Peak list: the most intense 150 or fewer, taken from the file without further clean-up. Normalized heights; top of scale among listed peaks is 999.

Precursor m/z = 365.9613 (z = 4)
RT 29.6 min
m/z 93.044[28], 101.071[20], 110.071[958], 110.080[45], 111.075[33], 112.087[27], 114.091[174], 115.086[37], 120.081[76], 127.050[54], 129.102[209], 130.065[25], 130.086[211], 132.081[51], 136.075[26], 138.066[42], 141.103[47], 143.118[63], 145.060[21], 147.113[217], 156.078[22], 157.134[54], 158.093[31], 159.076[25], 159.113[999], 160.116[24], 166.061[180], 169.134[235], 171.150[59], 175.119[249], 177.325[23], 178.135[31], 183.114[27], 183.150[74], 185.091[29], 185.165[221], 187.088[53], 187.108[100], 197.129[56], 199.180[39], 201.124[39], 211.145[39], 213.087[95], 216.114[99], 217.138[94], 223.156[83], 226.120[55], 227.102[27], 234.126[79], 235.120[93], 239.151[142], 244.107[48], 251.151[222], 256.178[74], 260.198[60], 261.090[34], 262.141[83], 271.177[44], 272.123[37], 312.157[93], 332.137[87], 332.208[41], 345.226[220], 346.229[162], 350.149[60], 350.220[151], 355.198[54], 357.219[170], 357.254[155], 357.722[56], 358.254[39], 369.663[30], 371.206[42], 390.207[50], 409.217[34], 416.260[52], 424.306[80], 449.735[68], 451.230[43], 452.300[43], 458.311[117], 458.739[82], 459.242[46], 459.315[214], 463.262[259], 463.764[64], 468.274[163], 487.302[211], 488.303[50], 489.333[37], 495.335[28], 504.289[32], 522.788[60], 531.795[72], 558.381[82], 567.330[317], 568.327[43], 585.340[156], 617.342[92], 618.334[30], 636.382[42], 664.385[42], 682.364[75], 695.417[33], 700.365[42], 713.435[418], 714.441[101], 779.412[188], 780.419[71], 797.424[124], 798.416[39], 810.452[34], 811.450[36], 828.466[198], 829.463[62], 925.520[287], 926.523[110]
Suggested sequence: SVVIHPDVRPVDK, 99%
PTMs: none
Elemental formula: C65H109N19O19
Calculated mass: 1459.8147 Da
Species: Toxoplasma gondii
Neutral mass: 1459.816 Da
Order not shown by the fragments: S1-V2, V3-I4, V8-V11
Fragment annotation:
147.113  y1
262.141  y2
713.435  y6
357.219  y6++
828.466  y7
925.520  y8
463.262  y8++
531.795  y9++
187.108  b2
129.102  y1-H2O
130.086  y1-NH3
695.417  y6-H2O
810.452  y7-H2O
811.450  y7-NH3
522.788  y9-H2O++
159.113  a2
312.157  int(PDV)
350.149  int(HPD)
350.220  int(VIH)
371.206  int(DVR)
452.300  int(VRPV)
664.385  int(PDVRPV)
110.071  imm. H
112.087  imm. R-NH3
111.075  imm. H isotope
160.116  a2 isotope
357.722  y6++ isotope
463.764  y8++ isotope
714.441  y6 isotope
829.463  y7 isotope
926.523  y8 isotope

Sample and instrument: The origin of the sample is Toxoplasma gondii ME49. Sample details: strain: ME49; extract: in-gel tryptic digest. The peptides come from proteins digested with trypsin. The mass spectrometer used for acquisition was Orbitrap Eclipse.